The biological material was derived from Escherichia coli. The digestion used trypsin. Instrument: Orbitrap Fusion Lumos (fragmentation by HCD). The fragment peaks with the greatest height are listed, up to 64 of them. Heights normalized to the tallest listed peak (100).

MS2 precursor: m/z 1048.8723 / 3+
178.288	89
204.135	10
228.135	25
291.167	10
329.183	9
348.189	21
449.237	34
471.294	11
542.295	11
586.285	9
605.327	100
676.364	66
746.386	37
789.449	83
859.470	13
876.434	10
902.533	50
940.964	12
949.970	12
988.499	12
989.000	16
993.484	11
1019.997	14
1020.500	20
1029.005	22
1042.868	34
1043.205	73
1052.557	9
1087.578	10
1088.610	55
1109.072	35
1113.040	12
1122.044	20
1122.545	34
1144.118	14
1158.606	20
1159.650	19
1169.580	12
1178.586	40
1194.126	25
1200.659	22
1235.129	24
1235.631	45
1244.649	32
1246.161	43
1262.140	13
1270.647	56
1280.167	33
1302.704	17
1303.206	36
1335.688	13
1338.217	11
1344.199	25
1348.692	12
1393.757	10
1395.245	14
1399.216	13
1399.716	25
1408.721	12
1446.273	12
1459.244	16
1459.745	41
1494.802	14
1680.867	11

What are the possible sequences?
{"LNTEQATAVGAIHSAADTFSAWLLAGVTGSGK": "99%"}

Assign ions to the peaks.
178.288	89 [?]
204.135	10 [y2]
228.135	25 [b2]
291.167	10 [y3]
329.183	9 [b3]
348.189	21 [y4]
449.237	34 [y5]
471.294	11 [?]
542.295	11 [?]
586.285	9 [b5]
605.327	100 [y7]
676.364	66 [y8]
746.386	37 [?]
789.449	83 [y9]
859.470	13 [?]
876.434	10 [b18++]
902.533	50 [y10]
940.964	12 [b19-H2O++]
949.970	12 [b19++]
988.499	12 [y20++]
989.000	16 [y20++ 13C]
993.484	11 [b20++]
1019.997	14 [b21-H2O++]
1020.500	20 [b21-NH3++]
1029.005	22 [b21++]
1042.868	34 [precursor-H2O+++]
1043.205	73 [precursor-NH3+++]
1052.557	9 [?]
1087.578	10 [?]
1088.610	55 [y11]
1109.072	35 [y23++]
1113.040	12 [b22-H2O++]
1122.044	20 [b22++]
1122.545	34 [b22++ 13C]
1144.118	14 [?]
1158.606	20 [y24++]
1159.650	19 [y12]
1169.580	12 [b23-H2O++]
1178.586	40 [b23++]
1194.126	25 [y25++]
1200.659	22 [?]
1235.129	24 [b24++]
1235.631	45 [b24++ 13C]
1244.649	32 [y26++]
1246.161	43 [?]
1262.140	13 [b25-NH3++]
1270.647	56 [b25++]
1280.167	33 [y27++]
1302.704	17 [?]
1303.206	36 [?]
1335.688	13 [y28-NH3++]
1338.217	11 [?]
1344.199	25 [y28++]
1348.692	12 [b27++]
1393.757	10 [y14]
1395.245	14 [?]
1399.216	13 [b28++]
1399.716	25 [y29-H2O++]
1408.721	12 [y29++]
1446.273	12 [?]
1459.244	16 [y30++]
1459.745	41 [y30++ 13C]
1494.802	14 [y15]
1680.867	11 [y17]

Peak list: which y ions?
y2, y3, y4, y5, y7, y8, y9, y10, y11, y12, y14, y15, y17, y20, y23, y24, y25, y26, y27, y28, y29 and y30.

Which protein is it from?
Replication restart protein PriA (priA, P17888), residues 199 to 230.

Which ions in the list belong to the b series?
b2, b3, b5, b18, b19, b20, b21, b22, b23, b24, b25, b27 and b28.